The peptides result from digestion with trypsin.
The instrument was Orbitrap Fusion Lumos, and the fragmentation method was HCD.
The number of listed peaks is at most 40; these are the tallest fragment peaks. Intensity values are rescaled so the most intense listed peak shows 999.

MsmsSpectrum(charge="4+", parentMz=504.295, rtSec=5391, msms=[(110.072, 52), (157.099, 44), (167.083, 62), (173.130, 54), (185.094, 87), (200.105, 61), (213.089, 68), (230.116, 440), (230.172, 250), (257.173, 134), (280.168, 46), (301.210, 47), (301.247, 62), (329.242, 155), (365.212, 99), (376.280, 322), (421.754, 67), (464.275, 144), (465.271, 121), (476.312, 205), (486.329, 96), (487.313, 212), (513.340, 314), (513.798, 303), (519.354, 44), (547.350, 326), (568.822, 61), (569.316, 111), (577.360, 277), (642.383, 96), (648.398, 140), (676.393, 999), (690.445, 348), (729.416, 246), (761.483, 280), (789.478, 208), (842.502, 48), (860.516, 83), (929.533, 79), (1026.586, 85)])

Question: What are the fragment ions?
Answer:
376.28  y1
513.34  y2
257.17  y2++
642.38  y3
729.42  y4
365.21  y4++
842.50  y5
421.75  y5++
929.53  y6
465.27  y6++
1026.59  y7
513.80  y7++
329.24  b1
476.31  b2
547.35  b3
676.39  b4
789.48  b5
860.52  b6
568.82  y8-H2O++
569.32  y8-NH3++
301.25  a1
519.35  a3
648.40  a4
761.48  a5
157.10  PS-CO internal
167.08  PS-H2O internal
185.09  PS internal
200.11  AQ internal
110.07  immonium H
230.17  whole tag

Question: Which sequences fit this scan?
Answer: [+229.1629]-VFAEIAQPSLSEHK[+229.1629] (confident)

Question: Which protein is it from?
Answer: Ferredoxin (Dhaf_3879, B8FSA7), residues 119 to 132.

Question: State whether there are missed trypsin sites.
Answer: The peptide contains none.

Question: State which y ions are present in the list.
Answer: y1, y2, y3, y4, y5, y6 and y7.

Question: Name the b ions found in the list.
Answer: b1, b2, b3, b4, b5 and b6.